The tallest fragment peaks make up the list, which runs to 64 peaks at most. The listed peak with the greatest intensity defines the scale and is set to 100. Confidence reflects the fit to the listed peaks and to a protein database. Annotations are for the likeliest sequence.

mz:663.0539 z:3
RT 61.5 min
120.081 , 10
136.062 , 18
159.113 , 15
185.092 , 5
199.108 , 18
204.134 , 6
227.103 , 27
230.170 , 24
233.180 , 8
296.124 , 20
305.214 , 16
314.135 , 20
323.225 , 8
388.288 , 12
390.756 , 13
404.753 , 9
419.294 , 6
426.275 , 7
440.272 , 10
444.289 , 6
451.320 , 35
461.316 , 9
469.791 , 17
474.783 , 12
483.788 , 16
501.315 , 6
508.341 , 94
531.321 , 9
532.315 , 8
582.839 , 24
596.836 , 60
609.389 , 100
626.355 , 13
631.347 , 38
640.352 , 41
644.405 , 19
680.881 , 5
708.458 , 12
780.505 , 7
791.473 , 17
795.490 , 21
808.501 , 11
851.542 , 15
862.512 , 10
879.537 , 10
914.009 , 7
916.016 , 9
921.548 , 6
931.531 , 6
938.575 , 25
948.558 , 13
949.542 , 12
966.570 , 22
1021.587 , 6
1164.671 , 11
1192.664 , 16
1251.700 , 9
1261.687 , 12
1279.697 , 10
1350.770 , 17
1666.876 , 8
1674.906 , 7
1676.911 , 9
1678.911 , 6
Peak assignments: 451.32: y_1 +K[+304.2071], 508.34: y_2 +G, 609.39: y_3 +T, 708.46: y_4 +V, 795.49: y_5 +S, 1021.59: y_7 +PE, 461.32: b_1 +[+304.2071]-R, 808.50: b_4 +SIF, 404.75: b_4++, 879.54: b_5 +A, 440.27: b_5++, 966.57: b_6 +S, 483.79: b_6++, 532.32: b_7++ +P, 1192.66: b_8 +E, 596.84: b_8++, 1279.70: b_9 +S, 640.35: b_9++, 531.32: b_2-NH3, 644.41: b_3-NH3, 791.47: b_4-NH3, 862.51: b_5-NH3, 948.56: b_6-H2O, 949.54: b_6-NH3, 474.78: b_6-H2O++, 1261.69: b_9-H2O, 631.35: b_9-H2O++, 680.88: b_10-H2O++, 780.51: a_4, 851.54: a_5, 938.58: a_6, 1164.67: a_8, 1251.70: a_9, 185.09: int(SP), 199.11: int(PE-CO), 227.10: int(PE), 296.12: int(SPE-H2O), 314.14: int(SPE), 120.08: imm. F, 305.21: intact tag
Top candidate: [+304.2071]-RSIFASPESVTGK[+304.2071] 0.99
Calculated mass: 1986.1395 Da; Error: +0.2 ppm; Bond coverage: 10 of 12; Protein's organism: Mus musculus; Measured neutral mass: 1986.140 Da; Order not shown by the fragments: S2-F4

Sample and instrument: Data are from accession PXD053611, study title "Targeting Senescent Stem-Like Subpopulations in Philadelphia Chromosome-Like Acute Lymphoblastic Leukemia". Sample organism: Mus musculus. Sample conditions: run type: fraction series; material: leukemia cells from xenograft; health: CRLF2-rearranged Ph-like B-cell acute lymphoblastic leukemia; treatment: ruxolitinib in vivo; extract: TiO2 phosphopeptide enrichment; mixed channels: ruxolitinib 0, 3, 7, 28, 56 days in two xenograft models; fraction: 2. Digested with trypsin. Run on Q Exactive HF, fragmented with HCD.